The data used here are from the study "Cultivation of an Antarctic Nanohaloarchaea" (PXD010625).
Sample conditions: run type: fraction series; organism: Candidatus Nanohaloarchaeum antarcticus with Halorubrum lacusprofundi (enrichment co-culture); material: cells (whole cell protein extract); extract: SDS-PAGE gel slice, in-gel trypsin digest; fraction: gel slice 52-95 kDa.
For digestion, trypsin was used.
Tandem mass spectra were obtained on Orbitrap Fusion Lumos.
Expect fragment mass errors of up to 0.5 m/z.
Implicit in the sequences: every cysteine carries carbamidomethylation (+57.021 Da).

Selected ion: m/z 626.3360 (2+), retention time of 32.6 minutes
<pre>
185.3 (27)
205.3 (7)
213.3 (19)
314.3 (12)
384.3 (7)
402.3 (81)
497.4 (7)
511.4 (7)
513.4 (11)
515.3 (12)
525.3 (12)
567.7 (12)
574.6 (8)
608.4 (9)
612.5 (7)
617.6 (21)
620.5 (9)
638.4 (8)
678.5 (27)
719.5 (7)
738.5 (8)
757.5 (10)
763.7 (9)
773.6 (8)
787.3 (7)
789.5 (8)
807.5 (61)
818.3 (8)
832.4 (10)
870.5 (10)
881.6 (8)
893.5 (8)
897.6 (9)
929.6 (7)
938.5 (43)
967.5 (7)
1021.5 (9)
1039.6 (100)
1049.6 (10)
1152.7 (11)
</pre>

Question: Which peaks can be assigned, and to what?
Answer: a2 at 185.3; b2 at 213.3; b3 at 314.3; y4-18 at 384.3; y4 at 402.3; y5-18 at 497.4; y9-18^2 at 511.4; y5 at 515.3; precursor-18^2 at 617.6; y6 at 678.5; b6-18 at 719.5; y7-18 at 789.5; y7 at 807.5; b7-18 at 832.4; b8-18 at 929.6; y8 at 938.5; y9-18 at 1021.5; y9 at 1039.6; y10 at 1152.7

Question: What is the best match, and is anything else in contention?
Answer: VLTMEYIPGTK
Posterior probability: 95%
Also possible: none in contention

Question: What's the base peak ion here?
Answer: The ion y9 gives the peak at m/z 1039.6; it corresponds to the last 9 residues (TMEYIPGTK), charge 1+.

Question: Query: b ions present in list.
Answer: b2 and b3.

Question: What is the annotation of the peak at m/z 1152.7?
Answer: m/z 1152.7 is identified as y10, representing the last 10 residues (LTMEYIPGTK), charge 1+.

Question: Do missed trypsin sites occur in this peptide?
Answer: It has none.